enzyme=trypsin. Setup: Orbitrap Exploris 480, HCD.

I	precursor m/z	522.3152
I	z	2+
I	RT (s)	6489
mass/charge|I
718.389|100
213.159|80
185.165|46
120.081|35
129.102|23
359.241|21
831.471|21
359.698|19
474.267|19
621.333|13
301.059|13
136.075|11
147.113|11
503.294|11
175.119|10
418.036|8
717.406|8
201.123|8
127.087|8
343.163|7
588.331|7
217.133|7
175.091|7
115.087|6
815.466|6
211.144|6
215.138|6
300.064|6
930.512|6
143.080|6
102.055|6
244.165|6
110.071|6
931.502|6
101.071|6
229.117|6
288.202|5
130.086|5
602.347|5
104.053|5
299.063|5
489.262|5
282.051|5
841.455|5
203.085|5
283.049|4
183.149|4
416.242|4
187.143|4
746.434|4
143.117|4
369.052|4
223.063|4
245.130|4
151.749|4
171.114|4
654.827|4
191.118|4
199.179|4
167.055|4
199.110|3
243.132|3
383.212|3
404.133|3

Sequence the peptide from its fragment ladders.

The precursor at m/z 522.3152 with charge 2+ has a neutral mass of 1042.616 Da.

y ladder from the C-terminus, baseline water + proton = 19.018:
y1 175.119: +156.101 = R
y2 288.202: +113.083 = L/I
y3 359.241: +71.039 = A
y4 474.267: +115.026 = a mass that would fit D
y5 621.333: +147.066 = F
y6 718.389: +97.056 = P
y7 831.471: +113.082 = L/I
Gap from the last y ion to MH+: 212.15 = maybe L/I + V; order not shown

Reading, N- to C-terminus: [212.15 Da]LPF[115.026 Da]ALR (unresolved stretches are given as masses). Leu and Ile weigh the same, so both are written L.

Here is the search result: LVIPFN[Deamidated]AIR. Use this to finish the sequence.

- LV: calculated 212.152, observed 212.15
- N[Deamidated]: calculated 115.027, observed 115.026
Its calculated mass is 1042.618 Da, and the precursor gives 1042.616.

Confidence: secure, 99%
Annotation: 175.119 -> y1 +R | 288.202 -> y2 +I | 359.241 -> y3 +A | 474.267 -> y4 +N[Deamidated] | 621.333 -> y5 +F | 718.389 -> y6 +P | 359.698 -> y6^2 | 831.471 -> y7 +I | 416.242 -> y7^2 | 213.159 -> b2 +LV | 185.165 -> a2 | 183.149 -> IP-28 internal | 211.144 -> IP internal | 217.133 -> PF-28 internal | 245.130 -> PF internal | 120.081 -> imm. F